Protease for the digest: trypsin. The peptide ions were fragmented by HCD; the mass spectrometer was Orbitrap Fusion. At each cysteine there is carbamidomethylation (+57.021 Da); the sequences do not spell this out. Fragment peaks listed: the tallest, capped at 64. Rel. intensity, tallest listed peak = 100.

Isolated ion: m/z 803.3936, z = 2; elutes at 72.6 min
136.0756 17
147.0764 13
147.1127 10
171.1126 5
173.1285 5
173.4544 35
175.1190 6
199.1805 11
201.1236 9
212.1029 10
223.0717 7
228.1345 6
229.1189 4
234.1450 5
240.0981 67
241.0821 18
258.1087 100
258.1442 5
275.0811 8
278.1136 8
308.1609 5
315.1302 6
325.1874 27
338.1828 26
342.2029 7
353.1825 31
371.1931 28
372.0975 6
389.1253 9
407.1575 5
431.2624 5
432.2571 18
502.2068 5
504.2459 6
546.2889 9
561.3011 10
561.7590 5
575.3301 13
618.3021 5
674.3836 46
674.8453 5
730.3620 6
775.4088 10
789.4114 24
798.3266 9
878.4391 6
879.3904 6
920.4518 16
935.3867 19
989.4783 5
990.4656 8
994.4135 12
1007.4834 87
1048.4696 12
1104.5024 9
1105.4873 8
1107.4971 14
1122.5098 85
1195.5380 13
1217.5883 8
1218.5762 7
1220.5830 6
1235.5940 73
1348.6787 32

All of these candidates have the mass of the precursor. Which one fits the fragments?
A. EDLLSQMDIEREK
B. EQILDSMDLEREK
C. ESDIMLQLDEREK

Chosen: B (EQILDSMDLEREK). Matched b and y ions by option: 6 for A, 16 for B and 4 for C.

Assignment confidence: very high
Peak identities: y1 147.1127; internal LD-CO 201.1236; internal LD 229.1189; b2-H2O 240.0981; b2-NH3 241.0821; b2 258.1087; y2-H2O 258.1442; internal ILD 342.2029; b3-H2O 353.1825; b3 371.1931; y3 432.2571; y8²⁺ 504.2459; y4 561.3011; y9²⁺ 561.7590; y10²⁺ 618.3021; y5 674.3836; y11²⁺ 674.8453; y12-NH3²⁺ 730.3620; y6 789.4114; y7 920.4518; y8-H2O 989.4783; y8-NH3 990.4656; y8 1007.4834; y9-H2O 1104.5024; y9-NH3 1105.4873; y9 1122.5098; y10-H2O 1217.5883; y10-NH3 1218.5762; y10 1235.5940; y11 1348.6787